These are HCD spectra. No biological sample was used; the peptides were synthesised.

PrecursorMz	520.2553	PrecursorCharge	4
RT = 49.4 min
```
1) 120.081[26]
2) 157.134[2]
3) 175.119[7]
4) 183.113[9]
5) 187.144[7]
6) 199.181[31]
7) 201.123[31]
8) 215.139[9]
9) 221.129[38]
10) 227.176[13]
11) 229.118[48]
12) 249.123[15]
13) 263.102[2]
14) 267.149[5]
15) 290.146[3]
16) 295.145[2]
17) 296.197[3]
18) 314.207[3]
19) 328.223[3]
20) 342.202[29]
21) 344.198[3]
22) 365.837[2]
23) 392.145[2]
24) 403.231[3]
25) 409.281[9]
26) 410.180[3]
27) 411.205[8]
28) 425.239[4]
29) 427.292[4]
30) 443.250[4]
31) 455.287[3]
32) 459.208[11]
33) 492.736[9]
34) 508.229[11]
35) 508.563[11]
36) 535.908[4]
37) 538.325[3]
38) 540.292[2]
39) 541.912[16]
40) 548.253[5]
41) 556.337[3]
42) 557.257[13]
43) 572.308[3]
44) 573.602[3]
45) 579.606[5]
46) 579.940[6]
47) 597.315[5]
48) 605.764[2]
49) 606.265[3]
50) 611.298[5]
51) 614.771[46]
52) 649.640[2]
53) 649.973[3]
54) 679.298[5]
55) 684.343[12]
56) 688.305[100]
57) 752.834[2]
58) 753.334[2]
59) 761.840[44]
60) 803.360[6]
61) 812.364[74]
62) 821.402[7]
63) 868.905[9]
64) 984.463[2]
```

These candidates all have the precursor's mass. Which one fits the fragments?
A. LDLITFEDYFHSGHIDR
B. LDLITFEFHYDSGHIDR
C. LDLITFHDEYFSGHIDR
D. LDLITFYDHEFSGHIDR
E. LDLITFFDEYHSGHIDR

E fits best. Number of matched b and y ions: 20 for A, 18 for B, 18 for C, 18 for D and 25 for E.

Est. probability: 0.99
Peak identities:
y1 175.119
y2 290.146
y3 403.231
y4 540.292
y5 597.315
y6 684.343
y7 821.402
y7++ 411.205
y8 984.463
y8++ 492.736
y9++ 557.257
y10++ 614.771
y10+++ 410.180
y11++ 688.305
y11+++ 459.208
y12++ 761.840
y12+++ 508.229
y13++ 812.364
y13+++ 541.912
y14++ 868.905
y14+++ 579.606
b2 229.118
b3 342.202
b4 455.287
b5 556.337
y9-H2O++ 548.253
y10-H2O++ 605.764
y11-H2O++ 679.298
y12-H2O++ 752.834
y13-H2O++ 803.360
b5-H2O 538.325
a2 201.123
a3 314.207
a4 427.292
int IT-CO 187.144
int LI-CO 199.181
int IT 215.139
int TF-CO 221.129
int LI 227.176
int TF 249.123
int FD 263.102
int FF-CO 267.149
int FF 295.145
int LIT 328.223
int FDE 392.145
int DLIT 443.250
immonium F 120.081
y12+++ iso1 508.563
y14+++ iso1 579.940
y10-H2O++ iso1 606.265
y12-H2O++ iso1 753.334